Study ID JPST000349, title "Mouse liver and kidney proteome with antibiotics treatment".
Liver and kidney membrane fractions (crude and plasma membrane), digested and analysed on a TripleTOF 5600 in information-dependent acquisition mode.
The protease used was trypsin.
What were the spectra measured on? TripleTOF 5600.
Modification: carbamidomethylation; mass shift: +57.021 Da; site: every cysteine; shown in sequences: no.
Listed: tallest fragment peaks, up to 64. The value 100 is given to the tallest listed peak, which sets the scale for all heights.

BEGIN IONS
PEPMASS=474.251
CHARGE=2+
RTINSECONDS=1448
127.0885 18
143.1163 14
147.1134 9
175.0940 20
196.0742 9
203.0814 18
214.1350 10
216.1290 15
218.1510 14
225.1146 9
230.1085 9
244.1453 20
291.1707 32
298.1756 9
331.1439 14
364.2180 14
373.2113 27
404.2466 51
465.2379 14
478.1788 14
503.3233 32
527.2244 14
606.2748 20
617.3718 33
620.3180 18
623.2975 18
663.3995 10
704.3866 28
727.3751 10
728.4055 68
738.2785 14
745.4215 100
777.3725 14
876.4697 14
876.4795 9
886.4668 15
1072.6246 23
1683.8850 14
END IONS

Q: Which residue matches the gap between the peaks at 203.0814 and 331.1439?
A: The separation is 128.0625, consistent with glutamine (Q) at residue mass 128.0586.

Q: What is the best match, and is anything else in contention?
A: AMQNVLSGK (prob. 0.99)

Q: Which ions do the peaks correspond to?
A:
ion	m/z
y1	147.1134
b2	203.0814
y3	291.1707
b3	331.1439
y7^2	373.2113
y4	404.2466
y5	503.3233
b5-NH3	527.2244
y6	617.3718
y7-NH3	728.4055
y7	745.4215
y8	876.4697

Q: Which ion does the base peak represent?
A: The peak at m/z 745.4215 is assigned to y7, which represents the last 7 residues (QNVLSGK), charge 1+.

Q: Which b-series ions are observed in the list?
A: b2 and b3.